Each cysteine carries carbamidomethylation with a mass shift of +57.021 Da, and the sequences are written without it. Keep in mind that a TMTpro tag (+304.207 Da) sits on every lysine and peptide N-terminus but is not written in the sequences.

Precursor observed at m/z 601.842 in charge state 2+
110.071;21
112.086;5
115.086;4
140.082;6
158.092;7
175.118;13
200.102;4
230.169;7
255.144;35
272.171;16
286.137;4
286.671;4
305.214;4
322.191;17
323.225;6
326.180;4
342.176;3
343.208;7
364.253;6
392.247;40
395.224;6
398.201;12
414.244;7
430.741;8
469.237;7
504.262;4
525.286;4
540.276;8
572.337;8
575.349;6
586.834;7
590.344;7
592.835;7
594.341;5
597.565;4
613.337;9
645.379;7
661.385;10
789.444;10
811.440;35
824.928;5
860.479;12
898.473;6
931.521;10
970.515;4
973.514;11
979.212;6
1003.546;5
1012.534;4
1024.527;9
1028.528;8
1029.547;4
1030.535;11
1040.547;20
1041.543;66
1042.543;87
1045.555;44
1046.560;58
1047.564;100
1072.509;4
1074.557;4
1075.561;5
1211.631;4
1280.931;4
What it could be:
  SPTAQAAPR (0.99)
PTMs: only the fixed ones
Backbone bonds with an ion: 7 of 8
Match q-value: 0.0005
Measured neutral mass: 1201.669 Da
Interpreted peaks: 175.118 is y1, 272.171 is y2, 343.208 is y3, 414.244 is y4, 613.337 is y6, 811.440 is y8, 392.247 is b1, 590.344 is b3, 661.385 is b4, 789.444 is b5, 860.479 is b6, 931.521 is b7, 158.092 is y1-NH3, 255.144 is y2-NH3, 326.180 is y3-NH3, 525.286 is y5-NH3, 572.337 is b3-H2O, 364.253 is a1, 592.835 is parent-H2O++, 342.176 is int AQAA, 398.201 is int PTAQ, 469.237 is int PTAQA, 540.276 is int PTAQAA, 112.086 is imm R-NH3, 305.214 is cleaved tag

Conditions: In terms of species, the sample is from Homo sapiens. The sample: run type: fraction series; material: spinal cord tissue; extract: high-pH reversed-phase peptide fraction; fraction: 60. Peptides were produced with trypsin as the protease. MS/MS on Orbitrap Astral, fragmentation by HCD.